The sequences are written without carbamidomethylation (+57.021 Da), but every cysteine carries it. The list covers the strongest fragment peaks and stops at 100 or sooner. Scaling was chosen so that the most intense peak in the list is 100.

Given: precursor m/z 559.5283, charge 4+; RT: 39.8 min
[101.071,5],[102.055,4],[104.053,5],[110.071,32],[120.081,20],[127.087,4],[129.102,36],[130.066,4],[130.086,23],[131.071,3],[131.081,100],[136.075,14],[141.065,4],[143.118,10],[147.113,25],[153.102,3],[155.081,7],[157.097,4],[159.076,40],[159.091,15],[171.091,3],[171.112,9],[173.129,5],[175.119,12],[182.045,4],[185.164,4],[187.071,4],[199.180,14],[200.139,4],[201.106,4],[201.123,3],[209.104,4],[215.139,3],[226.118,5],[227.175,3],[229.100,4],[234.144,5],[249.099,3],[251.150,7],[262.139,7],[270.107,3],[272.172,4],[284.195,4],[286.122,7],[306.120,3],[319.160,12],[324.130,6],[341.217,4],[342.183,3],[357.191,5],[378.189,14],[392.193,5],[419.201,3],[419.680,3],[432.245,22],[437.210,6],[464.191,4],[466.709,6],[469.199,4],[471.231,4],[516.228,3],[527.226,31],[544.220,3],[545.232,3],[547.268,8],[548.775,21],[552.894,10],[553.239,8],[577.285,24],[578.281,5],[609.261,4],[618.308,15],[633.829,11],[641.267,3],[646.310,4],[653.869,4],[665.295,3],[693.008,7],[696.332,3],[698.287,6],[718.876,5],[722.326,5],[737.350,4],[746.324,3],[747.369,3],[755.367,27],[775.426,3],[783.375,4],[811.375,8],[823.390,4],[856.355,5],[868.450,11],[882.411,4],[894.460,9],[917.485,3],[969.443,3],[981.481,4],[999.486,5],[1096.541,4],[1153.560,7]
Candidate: SADM(ox)QHLGILGPMIHADIGDK
Estimated confidence: 99%
Other candidates: n/a
Formula: C95H155N27O31S2
Theoretical neutral mass: 2234.0824 Da
Matched intensity: 67%
Bonds covered: 16 of 20
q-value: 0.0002
Protein match: ferroxidase (cp, A0A1S3KL83)
Protein positions: 853-873
Precursor neutral mass: 2234.084 Da
Order taken from the database: S1-A2, D3-H6
Marked peaks: {"101.071": "Imm-Q", "104.053": "Imm-M", "110.071": "Imm-H", "127.087": "GP-CO internal", "129.102": "y1-H2O", "130.086": "y1-NH3", "131.081": "a2", "141.065": "b2-H2O", "143.118": "LG-CO internal", "147.113": "y1", "155.081": "GP internal", "159.076": "b2", "171.112": "LG internal", "187.071": "AD internal", "199.180": "IL-CO internal", "201.106": "PM-CO internal", "209.104": "HA internal", "227.175": "IL internal", "229.100": "PM internal", "251.150": "HL internal", "262.139": "y2", "284.195": "LGI internal", "286.122": "GPM internal", "319.160": "y3", "324.130": "HAD internal", "341.217": "GILG internal", "342.183": "PMI internal", "378.189": "y7 2+", "419.680": "b8-H2O 2+", "432.245": "y4", "437.210": "IHAD internal", "547.268": "y5", "548.775": "y10 2+", "577.285": "y11 2+", "618.308": "y6", "633.829": "y12 2+", "693.008": "y19 3+", "718.876": "y14 2+", "737.350": "y7-H2O", "755.367": "y7", "775.426": "y15 2+", "856.355": "b8", "868.450": "y8", "969.443": "b9", "981.481": "y9-H2O", "999.486": "y9", "1096.541": "y10", "1153.560": "y11"}

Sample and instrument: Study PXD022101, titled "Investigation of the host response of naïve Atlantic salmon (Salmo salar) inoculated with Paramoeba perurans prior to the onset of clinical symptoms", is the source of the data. Species sampled: Salmo salar. Sample conditions: material: blood serum. The protease used was trypsin. Recorded with HCD fragmentation (instrument: Q Exactive).